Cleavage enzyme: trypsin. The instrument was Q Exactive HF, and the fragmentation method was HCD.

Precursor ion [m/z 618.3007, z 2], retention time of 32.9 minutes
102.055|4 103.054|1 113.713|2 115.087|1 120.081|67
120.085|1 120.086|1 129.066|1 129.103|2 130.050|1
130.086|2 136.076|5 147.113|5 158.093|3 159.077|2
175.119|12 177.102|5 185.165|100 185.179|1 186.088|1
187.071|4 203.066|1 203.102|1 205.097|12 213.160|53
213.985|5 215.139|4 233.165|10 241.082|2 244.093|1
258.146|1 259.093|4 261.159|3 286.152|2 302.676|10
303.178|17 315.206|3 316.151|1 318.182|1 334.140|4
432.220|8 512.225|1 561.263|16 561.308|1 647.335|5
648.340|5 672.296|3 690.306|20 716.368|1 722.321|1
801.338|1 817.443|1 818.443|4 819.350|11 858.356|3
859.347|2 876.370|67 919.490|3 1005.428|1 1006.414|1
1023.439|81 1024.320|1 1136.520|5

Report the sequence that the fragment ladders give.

The 2+ precursor at m/z 618.3007 corresponds to a neutral mass of 1234.587 Da.

y ladder as read from the C-terminus, with water plus a proton (19.018) as the base:
y1 175.119: +156.101 = R
y2 303.178: +128.059 = Q
y3 432.220: +129.042 = E
y4 561.263: +129.043 = E
y5 690.306: +129.043 = E
y6 819.350: +129.044 = E
y7 876.370: +57.020 = G
y8 1023.439: +147.069 = F
y9 1136.520: +113.081 = L/I
Delta mass, final y ion to intact peptide (MH+): 99.07 = V

The matched peptide reads VLFGEEEEQR and has a calculated mass of 1234.583 Da. Telling L from I takes more than these masses.

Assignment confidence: high, 99%
Peaks accounted for: 102.055 (Imm-E), 120.081 (Imm-F), 158.093 (y(1)-17), 159.077 (internal GE-28), 175.119 (y(1)), 177.102 (internal FG-28), 185.165 (a(2)), 187.071 (internal GE), 205.097 (internal FG), 213.160 (b(2)), 233.165 (internal LF-28), 241.082 (internal EE-18), 259.093 (internal EE), 261.159 (internal LF), 286.152 (y(2)-17), 303.178 (y(2)), 318.182 (internal LFG), 334.140 (internal FGE), 432.220 (y(3)), 512.225 (y(8)^2+), 561.263 (y(4)), 672.296 (y(5)-18), 690.306 (y(5)), 801.338 (y(6)-18), 819.350 (y(6)), 858.356 (y(7)-18), 859.347 (y(7)-17), 876.370 (y(7)), 1005.428 (y(8)-18), 1006.414 (y(8)-17), 1023.439 (y(8)), 1136.520 (y(9))